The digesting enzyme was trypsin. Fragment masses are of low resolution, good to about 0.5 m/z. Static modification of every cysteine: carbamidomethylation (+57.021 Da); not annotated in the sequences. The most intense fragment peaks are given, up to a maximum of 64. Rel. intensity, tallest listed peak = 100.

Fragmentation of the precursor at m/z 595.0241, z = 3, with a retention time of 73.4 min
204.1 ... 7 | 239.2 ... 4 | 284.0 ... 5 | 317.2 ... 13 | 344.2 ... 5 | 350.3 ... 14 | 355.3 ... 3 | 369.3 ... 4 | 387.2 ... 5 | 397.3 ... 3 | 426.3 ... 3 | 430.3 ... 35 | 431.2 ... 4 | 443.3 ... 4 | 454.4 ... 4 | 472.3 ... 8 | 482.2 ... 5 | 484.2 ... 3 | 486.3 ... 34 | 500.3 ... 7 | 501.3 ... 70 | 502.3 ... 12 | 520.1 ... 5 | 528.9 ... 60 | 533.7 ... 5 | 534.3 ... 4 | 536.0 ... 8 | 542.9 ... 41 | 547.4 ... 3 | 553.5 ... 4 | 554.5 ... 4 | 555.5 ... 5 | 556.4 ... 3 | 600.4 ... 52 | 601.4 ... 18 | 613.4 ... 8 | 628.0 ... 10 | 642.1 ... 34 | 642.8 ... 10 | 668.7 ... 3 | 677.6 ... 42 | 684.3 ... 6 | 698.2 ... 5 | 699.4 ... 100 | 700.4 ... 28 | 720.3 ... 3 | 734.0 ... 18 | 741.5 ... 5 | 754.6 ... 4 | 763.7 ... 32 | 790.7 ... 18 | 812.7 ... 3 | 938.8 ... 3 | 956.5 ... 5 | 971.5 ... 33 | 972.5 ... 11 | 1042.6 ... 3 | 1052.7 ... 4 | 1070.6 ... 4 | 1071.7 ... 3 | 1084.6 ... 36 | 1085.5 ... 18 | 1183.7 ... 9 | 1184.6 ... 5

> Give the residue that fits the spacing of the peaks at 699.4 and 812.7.
Observed 113.3, residue mass 113.1, matched to leucine or isoleucine (L/I).

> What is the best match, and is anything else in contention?
GSIEILKDDIVVAILGK (near certain)

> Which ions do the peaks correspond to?
y7 (699.4), y5 (501.3), y6 (600.4), b13++ (677.6), b10++ (542.9), b10 (1084.6), y4 (430.3), b12++ (642.1), b9++ (486.3), b9 (971.5), y14++ (763.7), y7 isotope (700.4), b15++ (790.7), y6 isotope (601.4), b14++ (734.0), b10 isotope (1085.5), y7++ (350.3), y3 (317.2), y5 isotope (502.3), b9 isotope (972.5), y12++ (642.8), b11 (1183.7), a5 (472.3), b6 (613.4), b5 (500.3), y2 (204.1), b5-H2O (482.2), b7 (741.5), b11 isotope (1184.6), b4 (387.2), y4 isotope (431.2), y8 (812.7), y5-NH3 (484.2), y10 (1042.6)